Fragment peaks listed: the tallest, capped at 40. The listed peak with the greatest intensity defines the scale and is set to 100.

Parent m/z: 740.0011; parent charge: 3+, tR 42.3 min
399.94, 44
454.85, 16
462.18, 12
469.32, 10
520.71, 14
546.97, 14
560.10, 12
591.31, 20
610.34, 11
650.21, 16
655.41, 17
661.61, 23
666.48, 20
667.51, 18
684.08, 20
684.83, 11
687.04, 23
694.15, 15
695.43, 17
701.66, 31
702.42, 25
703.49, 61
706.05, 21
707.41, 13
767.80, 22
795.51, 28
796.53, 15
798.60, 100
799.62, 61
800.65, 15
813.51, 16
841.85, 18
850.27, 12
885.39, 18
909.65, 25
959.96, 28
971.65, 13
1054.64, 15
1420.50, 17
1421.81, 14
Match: GYQTSFESN(+0.98)GGYQPPLETNK
Confidence in the match: 0.75
Other candidates: GYQTSFESNGGYQ(+0.98)PPLETNK (0.05)
Localization is not certain.
Observed mass: 2216.981 Da
Labelled peaks under the best match: 701.66: y6; 798.60: y7; 399.94: y7++; 703.49: y13++; 767.80: y14++; 841.85: y15++; 885.39: y16++; 813.51: b7; 1420.50: b13; 909.65: y8-NH3; 666.48: b6-H2O; 795.51: b7-H2O; 1054.64: b10-H2O; 796.53: b7-H2O iso1; 799.62: y7 iso1

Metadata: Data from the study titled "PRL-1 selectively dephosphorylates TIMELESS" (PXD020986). Source organism: Drosophila melanogaster. Sample details: strain: S2; material: cells, immunoprecipitated gel band. The protease used was trypsin. Spectra from LTQ Orbitrap Elite, fragmentation method CID. Fragment tolerance: 0.5 m/z.